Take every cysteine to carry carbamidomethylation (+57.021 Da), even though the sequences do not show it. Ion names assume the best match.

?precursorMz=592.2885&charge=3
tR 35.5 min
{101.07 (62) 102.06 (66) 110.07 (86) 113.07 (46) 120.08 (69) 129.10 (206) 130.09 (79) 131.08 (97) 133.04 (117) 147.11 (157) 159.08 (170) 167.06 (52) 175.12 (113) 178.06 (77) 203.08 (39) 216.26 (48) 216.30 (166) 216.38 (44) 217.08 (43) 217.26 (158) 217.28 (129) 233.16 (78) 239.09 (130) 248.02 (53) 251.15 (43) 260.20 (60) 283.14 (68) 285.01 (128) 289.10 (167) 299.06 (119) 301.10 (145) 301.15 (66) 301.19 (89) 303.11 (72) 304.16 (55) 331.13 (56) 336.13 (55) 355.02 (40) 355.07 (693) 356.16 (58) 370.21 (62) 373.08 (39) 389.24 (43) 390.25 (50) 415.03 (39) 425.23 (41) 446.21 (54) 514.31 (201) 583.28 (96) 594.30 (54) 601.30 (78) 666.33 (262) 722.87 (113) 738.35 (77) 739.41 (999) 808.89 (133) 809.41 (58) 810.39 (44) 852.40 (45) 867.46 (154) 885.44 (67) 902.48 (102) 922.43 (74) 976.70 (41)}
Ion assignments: 175.12 is y1, 304.16 is y2, 601.30 is y5, 301.15 is y5^2, 738.35 is y6, 666.33 is y12^2, 722.87 is y13^2, 808.89 is y15^2, 159.08 is b2, 331.13 is b4, 583.28 is y5-18, 131.08 is a2, 594.30 is internal PARPGD, 102.06 is E immonium, 110.07 is H immonium
Proposed sequence: ASGDLPARPGDHPAEER (prob. 0.99)
Modifications: none; Monoisotopic mass: 1773.8394 Da; Intensity explained: 21%; Bond coverage: 7 of 16; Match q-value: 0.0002; Source protein: Isoform 2 of F-box only protein 44 (FBXO44, Q9H4M3-2); Protein positions: 145-161; Protein's organism: Homo sapiens; Measured neutral mass: 1773.844 Da; Residues the ladder does not order: A1-S2, G3-D4, P6-D11, P13-E15

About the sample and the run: Sample source (organism): Homo sapiens. The sample: material: brain tissue; clinical group: idiopathic Parkinson's disease. Digestion protease: trypsin. MS2 spectra: HCD, acquired on Q Exactive HF.